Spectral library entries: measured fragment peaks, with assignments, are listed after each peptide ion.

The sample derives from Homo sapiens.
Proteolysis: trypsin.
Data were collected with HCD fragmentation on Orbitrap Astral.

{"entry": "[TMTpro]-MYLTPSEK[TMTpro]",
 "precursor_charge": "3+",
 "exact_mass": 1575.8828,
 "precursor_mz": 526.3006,
 "masses": [116.0709,120.0806,136.0766,141.1019,157.0969,185.0915,213.0859,230.1693,232.1750,296.1210,305.2161,333.1213,341.1441,382.7250,388.2899,390.3028,407.7272,408.2581,412.7325,418.2964,434.3126,435.2559,436.2534,438.7628,450.3152,450.7600,451.1620,451.2579,451.3181,485.7576,490.9354,491.2851,503.3884,504.8445,512.6006,518.6368,520.6369,531.3802,554.8188,571.3210,573.0069,573.2966,580.3604,597.3260,599.3166,649.3928,650.8785,659.4390,663.8881,667.3900,673.1139,677.3818,684.4086,684.8603,712.4003,726.6166,741.4796,756.7227,764.4504,769.4261,770.4445,813.4517,821.4716,840.4265],
 "heights": [8.5,7.5,6.3,6.1,23.0,15.0,9.3,14.1,10.2,4.8,20.3,6.0,7.7,9.7,10.9,5.0,6.4,6.8,5.2,56.6,7.3,6.2,37.8,4.9,8.6,5.6,4.9,6.6,100.0,5.1,8.9,5.7,16.5,5.6,7.3,6.5,5.5,64.2,6.4,10.7,6.5,5.0,27.3,7.8,38.8,55.8,4.8,27.6,19.7,35.4,11.6,12.2,11.5,5.4,30.9,6.2,4.8,6.6,13.9,8.2,5.3,49.7,6.9,7.5],
 "label": ["","","Y immonium","","PS-CO internal","PS internal","","","","","tag ion","","","y4^2+","","","","a1","","","","","b1","","","","","","y1","","","","","","","","","","","y7^2+","","","y2","","b2","","","","","y3","","","a3","","b3","","","","y4","","","b4","",""]}
Probability: 99%

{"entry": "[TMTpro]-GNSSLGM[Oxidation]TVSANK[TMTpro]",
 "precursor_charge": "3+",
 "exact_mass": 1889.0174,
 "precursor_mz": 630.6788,
 "masses": [110.0709,112.0764,115.0859,120.0800,175.1202,219.1349,231.0786,244.0911,258.0978,288.1021,305.2145,306.2168,316.6695,322.2382,325.6721,340.2080,362.2378,373.2171,382.2141,391.3048,410.7247,433.7655,437.2450,451.3214,457.1980,466.7356,472.2795,475.2429,476.2757,484.7570,493.2885,500.7885,501.2616,516.2901,543.2918,563.3096,565.3632,584.2985,587.3187,604.3140,604.8483,612.8223,621.8149,637.9489,641.4039,650.3439,656.3829,685.3690,723.4313,724.4362,735.4277,745.3544,758.3040,763.4247,820.4423,827.0406,864.7137,867.9805,876.5052,932.5009,975.0396,1037.5333,1093.5695,1486.7872],
 "heights": [37.6,26.5,21.8,47.4,47.3,21.3,37.5,35.1,20.1,79.6,21.6,22.1,32.5,26.1,40.3,41.1,21.0,31.6,37.8,30.7,92.6,34.3,35.0,33.2,22.2,27.9,40.1,23.1,25.2,22.8,24.3,24.8,48.1,49.9,29.3,43.8,64.6,23.4,46.1,45.3,49.5,30.9,35.2,44.3,30.8,69.4,100.0,21.1,76.7,85.7,21.5,28.4,23.2,86.4,20.1,41.8,81.9,21.7,28.4,34.2,39.1,20.8,45.5,26.3],
 "label": ["","","","","","","","","","","tag ion","","","","","","b1","","","","","","","y1","","","","","b2","","","","","","","b3","y2","","","","","","","","","b4","","","y4","","a5","","","b5","b6","","","","","","","","",""]}
Probability: 99%